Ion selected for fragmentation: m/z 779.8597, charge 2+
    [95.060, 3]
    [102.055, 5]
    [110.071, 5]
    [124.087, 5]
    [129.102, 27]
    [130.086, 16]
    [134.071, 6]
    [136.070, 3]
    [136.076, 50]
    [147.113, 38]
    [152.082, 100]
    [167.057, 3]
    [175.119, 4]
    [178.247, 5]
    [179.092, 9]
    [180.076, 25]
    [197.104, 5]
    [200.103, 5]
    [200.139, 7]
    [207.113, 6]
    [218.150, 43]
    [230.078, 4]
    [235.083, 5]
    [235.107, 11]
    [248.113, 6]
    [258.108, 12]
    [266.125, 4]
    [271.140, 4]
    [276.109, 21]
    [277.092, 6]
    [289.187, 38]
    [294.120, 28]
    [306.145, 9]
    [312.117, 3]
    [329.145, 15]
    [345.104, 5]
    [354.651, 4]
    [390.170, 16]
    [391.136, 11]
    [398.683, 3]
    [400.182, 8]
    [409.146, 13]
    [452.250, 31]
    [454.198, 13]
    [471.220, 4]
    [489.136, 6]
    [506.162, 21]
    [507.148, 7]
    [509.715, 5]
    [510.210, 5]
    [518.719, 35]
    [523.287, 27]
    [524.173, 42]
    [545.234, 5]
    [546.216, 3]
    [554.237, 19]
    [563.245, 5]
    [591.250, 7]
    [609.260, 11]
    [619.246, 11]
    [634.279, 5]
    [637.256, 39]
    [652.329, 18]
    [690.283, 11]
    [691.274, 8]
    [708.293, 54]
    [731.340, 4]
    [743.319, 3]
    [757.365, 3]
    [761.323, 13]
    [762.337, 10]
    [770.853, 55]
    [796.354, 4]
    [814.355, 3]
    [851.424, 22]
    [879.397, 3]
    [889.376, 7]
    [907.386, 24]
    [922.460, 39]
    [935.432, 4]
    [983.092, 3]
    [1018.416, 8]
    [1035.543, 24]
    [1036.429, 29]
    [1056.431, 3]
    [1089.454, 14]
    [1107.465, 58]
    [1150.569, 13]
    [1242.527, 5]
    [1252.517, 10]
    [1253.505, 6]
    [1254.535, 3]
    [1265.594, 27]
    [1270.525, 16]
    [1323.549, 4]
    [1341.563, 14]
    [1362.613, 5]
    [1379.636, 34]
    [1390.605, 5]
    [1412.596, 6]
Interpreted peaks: 147.113 is y1 +K, 218.150 is y2 +A, 289.187 is y3 +A, 452.250 is y4 +Y, 523.287 is y5 +A, 652.329 is y6 +E, 851.424 is y8 +AQ, 922.460 is y9 +A, 1035.543 is y10 +I, 1150.569 is y11 +D, 409.146 is b3 +(fo)-HNE, 524.173 is b4 +D, 637.256 is b5 +I, 708.293 is b6 +A, 390.170 is b7^2 +A, 907.386 is b8 +Q, 454.198 is b8^2, 1036.429 is b9 +E, 518.719 is b9^2, 1107.465 is b10 +A, 554.237 is b10^2, 1270.525 is b11 +Y, 1341.563 is b12 +A, 1412.596 is b13 +A, 129.102 is y1-H2O, 130.086 is y1-NH3, 200.139 is y2-H2O, 391.136 is b3-H2O, 506.162 is b4-H2O, 507.148 is b4-NH3, 619.246 is b5-H2O, 690.283 is b6-H2O, 691.274 is b6-NH3, 761.323 is b7-H2O, 889.376 is b8-H2O, 1018.416 is b9-H2O, 509.715 is b9-H2O^2, 510.210 is b9-NH3^2, 1089.454 is b10-H2O, 545.234 is b10-H2O^2, 1252.517 is b11-H2O, 1253.505 is b11-NH3, 1323.549 is b12-H2O, 609.260 is a5, 879.397 is a8, 770.853 is prec-H2O^2, 200.103 is int(AQ), 207.113 is int(AY-CO), 235.107 is int(AY), 258.108 is int(QE), 271.140 is int(AAQ), 306.145 is int(AYA), 329.145 is int(AQE), 400.182 is int(AAQE), 102.055 is imm(E), 110.071 is imm(H), 136.076 is imm(Y)
Ranking:
1. (fo)-HNEDIAAQEAYAAK | low
2. (fo)-HNDEIAAQEAYAAK | very low
The peaks leave doubt about the order of one residue pair.

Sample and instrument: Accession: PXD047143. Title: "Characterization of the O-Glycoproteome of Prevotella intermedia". Organism: Prevotella intermedia ATCC 25611 = DSM 20706. Digestion was done with trypsin. Acquisition was done on Orbitrap Fusion Lumos.